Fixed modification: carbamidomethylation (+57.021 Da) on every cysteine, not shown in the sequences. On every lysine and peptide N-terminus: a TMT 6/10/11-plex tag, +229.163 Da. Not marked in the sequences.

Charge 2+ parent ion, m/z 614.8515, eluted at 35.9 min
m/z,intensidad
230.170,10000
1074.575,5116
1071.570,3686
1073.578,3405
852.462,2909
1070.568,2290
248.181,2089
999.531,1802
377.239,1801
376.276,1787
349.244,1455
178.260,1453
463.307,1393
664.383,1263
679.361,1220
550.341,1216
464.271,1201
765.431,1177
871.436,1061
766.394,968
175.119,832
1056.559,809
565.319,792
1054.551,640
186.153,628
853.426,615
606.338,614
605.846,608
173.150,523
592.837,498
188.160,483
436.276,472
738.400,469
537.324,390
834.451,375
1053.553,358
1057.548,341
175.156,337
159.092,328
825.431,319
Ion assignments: y1 at 376.276 | y2 at 463.307 | y3 at 550.341 | y4 at 664.383 | y5 at 765.431 | y6 at 852.462 | b1 at 377.239 | b2 at 464.271 | b3 at 565.319 | b4 at 679.361 | b5 at 766.394 | b6 at 853.426 | y6-H2O at 834.451 | a1 at 349.244 | a2 at 436.276 | a3 at 537.324 | a5 at 738.400 | a6 at 825.431 | prec-H2O++ at 605.846 | prec-NH3++ at 606.338 | cleaved tag at 230.170
Top candidate: FSTNSSK
Match confidence: 0.99
Mods: only the fixed ones
Elemental formula: C48[13C]8H91N11[15N]2O17
Calculated mass: 1227.6865 Da
Share of listed intensity explained: 54%
Precursor neutral mass: 1227.688 Da

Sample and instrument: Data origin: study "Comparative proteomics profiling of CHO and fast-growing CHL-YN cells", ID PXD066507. Species: Cricetulus griseus. Sample conditions: tmt channels: CHO-K1-IgG cells, CHL-YN-IgG cells, lung tissue (triplicates); fraction: 12. The digesting enzyme was trypsin. These are HCD spectra acquired on Orbitrap Fusion Lumos.